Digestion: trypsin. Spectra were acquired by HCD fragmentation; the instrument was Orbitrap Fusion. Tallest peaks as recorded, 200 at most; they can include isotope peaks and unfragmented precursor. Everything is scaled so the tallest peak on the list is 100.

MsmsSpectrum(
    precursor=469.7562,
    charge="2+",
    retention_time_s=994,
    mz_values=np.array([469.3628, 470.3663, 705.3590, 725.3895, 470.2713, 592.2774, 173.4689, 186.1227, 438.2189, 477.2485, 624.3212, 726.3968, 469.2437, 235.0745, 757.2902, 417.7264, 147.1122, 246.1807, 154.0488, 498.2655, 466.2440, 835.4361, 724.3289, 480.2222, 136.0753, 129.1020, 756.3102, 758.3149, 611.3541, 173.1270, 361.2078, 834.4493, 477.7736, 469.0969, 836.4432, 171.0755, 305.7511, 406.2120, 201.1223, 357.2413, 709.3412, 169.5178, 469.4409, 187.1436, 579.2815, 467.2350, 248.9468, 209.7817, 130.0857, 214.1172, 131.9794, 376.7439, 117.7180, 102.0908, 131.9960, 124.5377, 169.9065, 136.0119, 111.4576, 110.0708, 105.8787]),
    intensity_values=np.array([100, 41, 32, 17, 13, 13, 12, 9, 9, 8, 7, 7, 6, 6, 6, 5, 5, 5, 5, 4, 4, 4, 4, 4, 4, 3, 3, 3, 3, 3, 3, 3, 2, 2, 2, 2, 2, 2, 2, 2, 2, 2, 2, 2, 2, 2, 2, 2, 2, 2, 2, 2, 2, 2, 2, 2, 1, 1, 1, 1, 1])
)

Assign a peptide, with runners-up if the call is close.
1. NVNLHDVK | very strong

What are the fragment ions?
  110.0708 imm H
  129.1020 y1-H2O
  130.0857 y1-NH3
  147.1122 y1
  186.1227 a2
  214.1172 b2
  246.1807 y2
  361.2078 y3
  480.2222 NLHD internal
  498.2655 y4
  611.3541 y5
  725.3895 y6
  726.3968 y6 13C

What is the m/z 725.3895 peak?
The peak at m/z 725.3895 belongs to y6, i.e. the last 6 residues (NLHDVK), charge 1+.

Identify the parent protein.
RNA polymerase I upstream activation factor complex subunit Spp27 (spp27, B6K125), residues 34 to 41.